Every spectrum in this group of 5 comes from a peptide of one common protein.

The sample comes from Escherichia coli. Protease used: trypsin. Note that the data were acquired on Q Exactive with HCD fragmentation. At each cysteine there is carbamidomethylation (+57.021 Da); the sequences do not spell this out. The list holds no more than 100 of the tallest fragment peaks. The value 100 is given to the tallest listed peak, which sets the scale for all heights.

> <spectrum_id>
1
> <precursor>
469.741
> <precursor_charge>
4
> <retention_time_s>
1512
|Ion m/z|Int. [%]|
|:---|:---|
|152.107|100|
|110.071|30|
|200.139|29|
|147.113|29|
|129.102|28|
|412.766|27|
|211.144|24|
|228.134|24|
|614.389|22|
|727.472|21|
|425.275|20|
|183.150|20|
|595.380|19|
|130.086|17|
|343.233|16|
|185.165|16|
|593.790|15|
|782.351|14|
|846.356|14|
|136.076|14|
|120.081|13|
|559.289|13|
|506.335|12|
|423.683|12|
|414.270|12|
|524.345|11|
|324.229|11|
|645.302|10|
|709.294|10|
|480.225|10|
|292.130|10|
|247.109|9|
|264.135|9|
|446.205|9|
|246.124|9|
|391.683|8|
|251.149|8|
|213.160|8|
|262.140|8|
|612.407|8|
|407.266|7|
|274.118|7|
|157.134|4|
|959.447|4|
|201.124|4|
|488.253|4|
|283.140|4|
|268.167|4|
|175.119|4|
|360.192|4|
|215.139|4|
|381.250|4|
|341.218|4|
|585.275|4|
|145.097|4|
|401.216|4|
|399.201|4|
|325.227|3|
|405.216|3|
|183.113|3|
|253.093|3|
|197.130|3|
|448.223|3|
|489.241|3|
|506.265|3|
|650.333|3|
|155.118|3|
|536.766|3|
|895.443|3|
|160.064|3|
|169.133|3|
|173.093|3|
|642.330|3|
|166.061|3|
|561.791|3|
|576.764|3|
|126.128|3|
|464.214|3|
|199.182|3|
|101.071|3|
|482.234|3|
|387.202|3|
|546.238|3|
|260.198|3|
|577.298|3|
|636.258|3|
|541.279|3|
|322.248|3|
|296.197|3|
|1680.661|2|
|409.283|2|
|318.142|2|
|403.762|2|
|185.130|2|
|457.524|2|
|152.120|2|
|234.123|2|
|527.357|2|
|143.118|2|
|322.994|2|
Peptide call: QYITALNIIHYM(ox)HDK
Probability correct: 0.99
Competing matches: none
Ion assignments:
101.071 a1
110.071 H immonium
129.102 y1-H2O
130.086 y1-NH3
136.076 Y immonium
147.113 y1
262.140 y2
264.135 a2
274.118 b2-H2O
292.130 b2
341.218 LNI internal
387.202 b3-H2O
391.683 y6-CH4SO(2+)
399.201 y3
405.216 b3
423.683 y6(2+)
448.223 y7-CH4SO(2+)
480.225 y7(2+)
482.234 y4-CH4SO
488.253 b4-H2O
489.241 b4-NH3
506.265 b4
536.766 y8(2+)
546.238 y4
559.289 b5-H2O
561.791 y9-CH4SO(2+)
577.298 b5
585.275 y9-NH3(2+)
593.790 y9(2+)
645.302 y5-CH4SO
650.333 y10(2+)
709.294 y5
846.356 y6
895.443 y7-CH4SO
959.447 y7

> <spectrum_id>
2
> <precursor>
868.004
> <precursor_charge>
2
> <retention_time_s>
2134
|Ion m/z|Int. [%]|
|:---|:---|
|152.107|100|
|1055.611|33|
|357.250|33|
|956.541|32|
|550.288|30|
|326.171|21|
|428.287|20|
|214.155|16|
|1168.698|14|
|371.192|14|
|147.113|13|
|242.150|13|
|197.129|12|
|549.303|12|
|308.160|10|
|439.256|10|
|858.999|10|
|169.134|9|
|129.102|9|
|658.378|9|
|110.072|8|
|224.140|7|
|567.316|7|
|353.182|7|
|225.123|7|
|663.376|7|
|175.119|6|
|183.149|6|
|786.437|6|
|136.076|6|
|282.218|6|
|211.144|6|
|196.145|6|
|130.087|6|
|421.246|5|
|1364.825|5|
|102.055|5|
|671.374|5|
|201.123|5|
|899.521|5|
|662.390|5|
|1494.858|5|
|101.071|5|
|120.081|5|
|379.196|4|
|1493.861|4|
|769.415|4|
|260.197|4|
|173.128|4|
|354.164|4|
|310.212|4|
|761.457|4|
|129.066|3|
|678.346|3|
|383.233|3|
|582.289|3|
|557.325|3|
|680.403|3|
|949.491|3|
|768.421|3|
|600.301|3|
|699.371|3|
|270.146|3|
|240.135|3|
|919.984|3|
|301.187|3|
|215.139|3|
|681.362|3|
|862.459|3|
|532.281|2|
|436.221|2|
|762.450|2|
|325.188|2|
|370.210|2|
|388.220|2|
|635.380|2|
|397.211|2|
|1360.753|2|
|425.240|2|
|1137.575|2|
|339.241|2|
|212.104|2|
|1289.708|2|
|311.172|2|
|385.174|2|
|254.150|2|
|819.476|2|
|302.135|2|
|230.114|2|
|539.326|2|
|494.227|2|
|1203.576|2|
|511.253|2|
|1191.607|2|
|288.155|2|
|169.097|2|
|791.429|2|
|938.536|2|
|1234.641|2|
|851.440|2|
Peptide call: QLEK(cr)IVGLQTEAPLK
Probability correct: 0.99
Competing matches: none
Ion assignments:
101.071 a1
102.055 E immonium
129.102 y1-H2O
130.087 y1-NH3
147.113 y1
169.097 AP internal
183.149 PL-CO internal
211.144 PL internal
212.104 QT-H2O internal
214.155 a2
224.140 b2-H2O
225.123 b2-NH3
230.114 QT internal
242.150 b2
260.197 y2
282.218 K(cr)I-CO internal
302.135 TEA internal
308.160 EK(cr)-H2O internal
310.212 K(cr)I internal
326.171 EK(cr) internal
339.241 y3-H2O
353.182 b3-H2O
354.164 b3-NH3
357.250 y3
371.192 b3
421.246 LEK(cr)-H2O internal
428.287 y4
439.256 LEK(cr) internal
549.303 b4-H2O
550.288 b4-NH3
557.325 y5
567.316 b4
658.378 y6
662.390 b5-H2O
663.376 b5-NH3
680.403 b5
761.457 b6-H2O
768.421 y7-H2O
769.415 y7-NH3
786.437 y7
858.999 precursor-H2O(2+)
899.521 y8
938.536 y9-H2O
956.541 y9
1055.611 y10
1168.698 y11
1289.708 b11-H2O
1360.753 b12-H2O
1364.825 y12
1493.861 y13
1494.858 y13 M+1

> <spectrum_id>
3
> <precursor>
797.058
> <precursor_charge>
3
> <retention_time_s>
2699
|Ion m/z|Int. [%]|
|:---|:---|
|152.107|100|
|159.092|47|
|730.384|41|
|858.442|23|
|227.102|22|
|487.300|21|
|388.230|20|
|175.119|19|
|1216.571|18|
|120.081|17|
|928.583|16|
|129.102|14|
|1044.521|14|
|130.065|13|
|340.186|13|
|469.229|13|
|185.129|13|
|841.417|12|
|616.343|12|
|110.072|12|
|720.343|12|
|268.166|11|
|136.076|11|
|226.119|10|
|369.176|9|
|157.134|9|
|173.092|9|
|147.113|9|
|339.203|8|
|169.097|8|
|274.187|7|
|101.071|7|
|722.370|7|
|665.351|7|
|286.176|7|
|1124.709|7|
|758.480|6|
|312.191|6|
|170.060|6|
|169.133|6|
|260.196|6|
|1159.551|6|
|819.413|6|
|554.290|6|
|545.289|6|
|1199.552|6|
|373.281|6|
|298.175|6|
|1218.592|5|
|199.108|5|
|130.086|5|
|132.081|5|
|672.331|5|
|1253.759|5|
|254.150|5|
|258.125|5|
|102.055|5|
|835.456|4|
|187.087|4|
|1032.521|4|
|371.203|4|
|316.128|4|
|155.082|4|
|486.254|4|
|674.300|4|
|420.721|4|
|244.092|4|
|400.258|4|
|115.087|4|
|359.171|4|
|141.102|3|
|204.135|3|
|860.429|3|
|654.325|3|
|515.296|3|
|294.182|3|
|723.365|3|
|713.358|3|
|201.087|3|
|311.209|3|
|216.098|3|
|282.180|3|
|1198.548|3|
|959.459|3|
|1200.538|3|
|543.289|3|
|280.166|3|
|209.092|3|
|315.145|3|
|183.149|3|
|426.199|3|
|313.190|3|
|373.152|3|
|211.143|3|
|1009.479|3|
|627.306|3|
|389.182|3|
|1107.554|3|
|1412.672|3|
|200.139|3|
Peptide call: LATAWEGFTK(cr)GDWQNEVNVR
Probability correct: 0.99
Competing matches: none
Ion assignments:
101.071 Q immonium
102.055 E immonium
120.081 F immonium
157.134 a2
159.092 W immonium
175.119 y1
185.129 b2
268.166 b3-H2O
274.187 y2
286.176 b3
313.190 VNV internal
339.203 b4-H2O
359.171 TAW internal
369.176 K(cr)GD internal
371.203 y3-NH3
373.152 WEG internal
388.230 y3
420.721 y7-H2O(2+)
487.300 y4
515.296 a5
543.289 b5
616.343 y5
654.325 b6-H2O
672.331 b6
713.358 y6-NH3
730.384 y6
841.417 y7-NH3
858.442 y7
959.459 b9-H2O
1044.521 y8
1159.551 y9
1199.552 y10-NH3
1216.571 y10

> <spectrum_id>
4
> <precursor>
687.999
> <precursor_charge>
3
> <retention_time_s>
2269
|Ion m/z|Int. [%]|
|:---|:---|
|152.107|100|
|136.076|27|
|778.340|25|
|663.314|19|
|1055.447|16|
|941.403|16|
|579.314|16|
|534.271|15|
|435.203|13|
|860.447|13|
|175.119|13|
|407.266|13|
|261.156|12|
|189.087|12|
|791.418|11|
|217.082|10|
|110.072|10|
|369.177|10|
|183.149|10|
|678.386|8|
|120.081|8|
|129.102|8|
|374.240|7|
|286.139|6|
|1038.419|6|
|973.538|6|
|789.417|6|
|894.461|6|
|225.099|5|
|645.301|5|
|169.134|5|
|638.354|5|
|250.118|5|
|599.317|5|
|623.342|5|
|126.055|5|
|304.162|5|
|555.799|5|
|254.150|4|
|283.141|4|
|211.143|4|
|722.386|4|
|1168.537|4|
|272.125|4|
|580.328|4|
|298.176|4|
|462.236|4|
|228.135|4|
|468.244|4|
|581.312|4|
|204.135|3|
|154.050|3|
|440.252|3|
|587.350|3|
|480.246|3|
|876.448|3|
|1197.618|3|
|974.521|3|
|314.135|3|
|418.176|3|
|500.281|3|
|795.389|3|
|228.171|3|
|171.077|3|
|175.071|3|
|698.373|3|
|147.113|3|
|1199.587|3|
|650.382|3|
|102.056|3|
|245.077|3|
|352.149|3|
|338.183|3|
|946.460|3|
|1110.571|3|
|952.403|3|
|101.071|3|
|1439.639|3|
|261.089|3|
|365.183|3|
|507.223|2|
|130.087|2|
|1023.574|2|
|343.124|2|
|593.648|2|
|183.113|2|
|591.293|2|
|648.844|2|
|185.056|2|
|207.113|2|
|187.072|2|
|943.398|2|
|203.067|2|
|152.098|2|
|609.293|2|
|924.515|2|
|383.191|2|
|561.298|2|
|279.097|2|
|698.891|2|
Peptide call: SEPIK(cr)GDVLNYDEVMER
Probability correct: 0.99
Competing matches: none
Ion assignments:
102.056 E immonium
136.076 Y immonium
175.119 y1
189.087 a2
217.082 b2
272.125 GDV internal
286.139 a3
304.162 y2
314.135 b3
369.177 K(cr)GD internal
407.266 PIK(cr) internal
418.176 y3-NH3
435.203 y3
468.244 K(cr)GDV internal
534.271 y4
561.298 b10(2+)
579.314 PIK(cr)GD internal
623.342 b5
645.301 y5-H2O
663.314 y5
678.386 PIK(cr)GDV internal
778.340 y6
795.389 b7
876.448 b8-H2O
894.461 b8
941.403 y7
1038.419 y8-NH3
1055.447 y8
1168.537 y9
1439.639 y12

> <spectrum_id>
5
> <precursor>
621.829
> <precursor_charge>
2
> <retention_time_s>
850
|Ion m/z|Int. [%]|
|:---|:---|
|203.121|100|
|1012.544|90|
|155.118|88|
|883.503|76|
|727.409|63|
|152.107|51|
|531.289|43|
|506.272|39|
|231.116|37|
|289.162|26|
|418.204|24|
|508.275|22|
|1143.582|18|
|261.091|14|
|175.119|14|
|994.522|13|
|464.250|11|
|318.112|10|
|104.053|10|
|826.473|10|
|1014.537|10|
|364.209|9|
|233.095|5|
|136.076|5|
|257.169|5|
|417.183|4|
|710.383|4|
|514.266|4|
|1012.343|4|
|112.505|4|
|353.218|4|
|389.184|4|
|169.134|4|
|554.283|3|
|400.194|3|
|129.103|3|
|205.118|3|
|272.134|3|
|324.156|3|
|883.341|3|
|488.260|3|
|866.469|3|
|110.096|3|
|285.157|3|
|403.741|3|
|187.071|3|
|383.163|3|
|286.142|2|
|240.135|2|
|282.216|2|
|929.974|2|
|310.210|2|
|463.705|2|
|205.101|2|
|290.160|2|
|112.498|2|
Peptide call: VMEGVK(cr)LENR
Probability correct: 0.99
Competing matches: none
Ion assignments:
104.053 M immonium
175.119 y1
187.071 EG internal
203.121 a2
231.116 b2
233.095 ME-CO internal
261.091 ME internal
272.134 y2-NH3
282.216 K(cr)L-CO internal
286.142 EGV internal
289.162 y2
310.210 K(cr)L internal
318.112 MEG internal
353.218 GVK(cr) internal
364.209 y5(2+)
389.184 a4
400.194 y3-H2O
417.183 b4
418.204 y3
514.266 y4-NH3
531.289 y4
710.383 y5-NH3
727.409 y5
826.473 y6
866.469 y7-NH3
883.503 y7
1012.544 y8
1143.582 y9

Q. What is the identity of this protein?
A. Formate acetyltransferase 1 (pflB, P09373).

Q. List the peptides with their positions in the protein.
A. LATAWEGFTKGDWQNEVNVR (8-27), VMEGVKLENR (58-67), QLEKIVGLQTEAPLK (93-107), SEPIKGDVLNYDEVMER (463-479), QYITALNIIHYMHDK (490-504).

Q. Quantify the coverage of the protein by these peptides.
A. 10%, that is 77 of 760 residues.